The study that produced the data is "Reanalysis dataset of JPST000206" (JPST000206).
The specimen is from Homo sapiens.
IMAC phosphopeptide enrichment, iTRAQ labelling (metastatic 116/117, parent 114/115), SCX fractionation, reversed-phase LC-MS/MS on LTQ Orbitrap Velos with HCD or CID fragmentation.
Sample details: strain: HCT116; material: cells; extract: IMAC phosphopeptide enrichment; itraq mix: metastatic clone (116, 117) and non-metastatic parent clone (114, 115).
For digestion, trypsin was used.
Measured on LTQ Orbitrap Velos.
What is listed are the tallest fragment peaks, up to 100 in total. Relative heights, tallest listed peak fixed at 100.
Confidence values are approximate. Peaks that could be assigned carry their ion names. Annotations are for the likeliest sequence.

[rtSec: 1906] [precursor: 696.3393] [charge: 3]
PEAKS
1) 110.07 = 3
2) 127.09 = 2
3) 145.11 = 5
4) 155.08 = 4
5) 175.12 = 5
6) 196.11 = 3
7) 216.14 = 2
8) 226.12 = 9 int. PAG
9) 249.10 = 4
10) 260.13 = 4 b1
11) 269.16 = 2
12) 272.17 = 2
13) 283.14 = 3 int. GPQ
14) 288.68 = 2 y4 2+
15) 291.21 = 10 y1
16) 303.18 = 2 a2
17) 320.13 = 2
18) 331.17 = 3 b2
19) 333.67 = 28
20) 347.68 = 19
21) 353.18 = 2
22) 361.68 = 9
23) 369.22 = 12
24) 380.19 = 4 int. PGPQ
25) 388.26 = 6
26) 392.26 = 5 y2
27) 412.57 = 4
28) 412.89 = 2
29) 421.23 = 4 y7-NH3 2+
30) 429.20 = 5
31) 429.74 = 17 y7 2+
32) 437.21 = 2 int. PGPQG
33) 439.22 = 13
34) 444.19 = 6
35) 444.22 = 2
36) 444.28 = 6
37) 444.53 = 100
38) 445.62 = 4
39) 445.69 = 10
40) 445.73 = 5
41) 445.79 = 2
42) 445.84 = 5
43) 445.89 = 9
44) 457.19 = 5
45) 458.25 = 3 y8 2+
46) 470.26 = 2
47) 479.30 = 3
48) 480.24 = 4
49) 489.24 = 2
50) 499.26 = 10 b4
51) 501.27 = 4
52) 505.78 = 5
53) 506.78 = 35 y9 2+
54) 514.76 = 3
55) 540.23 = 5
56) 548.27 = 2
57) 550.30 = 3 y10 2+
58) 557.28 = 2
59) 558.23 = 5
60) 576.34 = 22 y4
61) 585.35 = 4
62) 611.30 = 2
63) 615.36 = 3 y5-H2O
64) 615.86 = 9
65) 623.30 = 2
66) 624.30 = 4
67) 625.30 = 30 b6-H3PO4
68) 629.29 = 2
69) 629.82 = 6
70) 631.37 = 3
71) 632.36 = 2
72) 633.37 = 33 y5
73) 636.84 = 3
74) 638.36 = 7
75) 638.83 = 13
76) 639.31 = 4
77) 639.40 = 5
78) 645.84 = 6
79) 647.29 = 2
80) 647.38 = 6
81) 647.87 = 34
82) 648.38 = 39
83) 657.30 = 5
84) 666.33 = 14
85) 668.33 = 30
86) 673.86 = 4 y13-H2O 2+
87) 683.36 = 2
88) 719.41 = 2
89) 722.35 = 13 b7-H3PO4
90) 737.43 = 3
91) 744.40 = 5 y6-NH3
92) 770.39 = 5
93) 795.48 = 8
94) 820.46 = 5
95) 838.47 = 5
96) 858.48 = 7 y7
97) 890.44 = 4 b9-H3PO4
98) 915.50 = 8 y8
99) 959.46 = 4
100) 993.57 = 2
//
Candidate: (itraq4)-DAPAGS(ph)PPASPGPQGPSTK(itraq4) 0.98
Mods: an iTRAQ 4-plex tag on the N-terminus, phosphorylation on S6 and an iTRAQ 4-plex tag on K19; Monoisotopic mass: 2085.9976 Da; Matched intensity: 30%; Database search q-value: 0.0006; Source protein: Ral guanine nucleotide dissociation stimulator-like 3 (RGL3, Q3MIN7); Location: 564-582; Precursor neutral mass: 2085.996 Da; Order not shown by the fragments: P3-A4, G5-A9, P13-Q14, P16-S17